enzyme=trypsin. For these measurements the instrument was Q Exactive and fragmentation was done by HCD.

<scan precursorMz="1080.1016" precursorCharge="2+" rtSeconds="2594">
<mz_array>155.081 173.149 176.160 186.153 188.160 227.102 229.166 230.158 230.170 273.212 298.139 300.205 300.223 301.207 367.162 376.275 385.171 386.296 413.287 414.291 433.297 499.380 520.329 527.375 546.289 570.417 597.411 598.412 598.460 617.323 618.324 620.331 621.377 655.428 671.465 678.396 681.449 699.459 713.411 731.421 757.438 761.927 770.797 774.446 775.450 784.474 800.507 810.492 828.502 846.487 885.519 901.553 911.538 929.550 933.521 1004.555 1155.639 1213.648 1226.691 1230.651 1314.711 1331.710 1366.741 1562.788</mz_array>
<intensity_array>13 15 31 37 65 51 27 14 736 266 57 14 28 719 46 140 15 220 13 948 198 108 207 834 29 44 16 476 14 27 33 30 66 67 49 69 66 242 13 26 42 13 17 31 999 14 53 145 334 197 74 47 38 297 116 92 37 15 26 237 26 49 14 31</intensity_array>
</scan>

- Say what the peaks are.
  - y1, 376.28
- y2, 433.30
- y3, 520.33
- y4, 621.38
- y5, 678.40
- y6, 775.45
- y7, 846.49
- y8, 933.52
- y9, 1004.56
- y11, 1230.65
- y12, 1331.71
- b1, 301.21
- b2, 414.29
- b3, 527.38
- b4, 598.41
- b5, 699.46
- b6, 828.50
- b7, 929.55
- b9, 1155.64
- b10, 1226.69
- y6-H2O, 757.44
- b5-H2O, 681.45
- b6-H2O, 810.49
- b7-H2O, 911.54
- b12-H2O, 1366.74
- a1, 273.21
- a2, 386.30
- a3, 499.38
- a4, 570.42
- a5, 671.47
- a6, 800.51
- a7, 901.55
- internal PG, 155.08
- internal PE, 227.10
- internal PEA, 298.14
- internal PEAS, 385.17
- whole tag, 230.17

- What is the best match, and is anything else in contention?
  (+229.16)-ALLATETPEASAPGTSGK(+229.16) (confident)

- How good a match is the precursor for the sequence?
  The mass error is 0.0 ppm, as the calculated m/z is 1080.1016.

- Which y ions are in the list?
  y1, y2, y3, y4, y5, y6, y7, y8, y9, y11 and y12.

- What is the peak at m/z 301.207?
  m/z 301.207 corresponds to b1, i.e. the first residue (A), charge 1+.

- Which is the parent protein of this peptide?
  Ribosomal L1 domain-containing protein 1 (Rsl1d1, Q8BVY0), residues 393 to 410.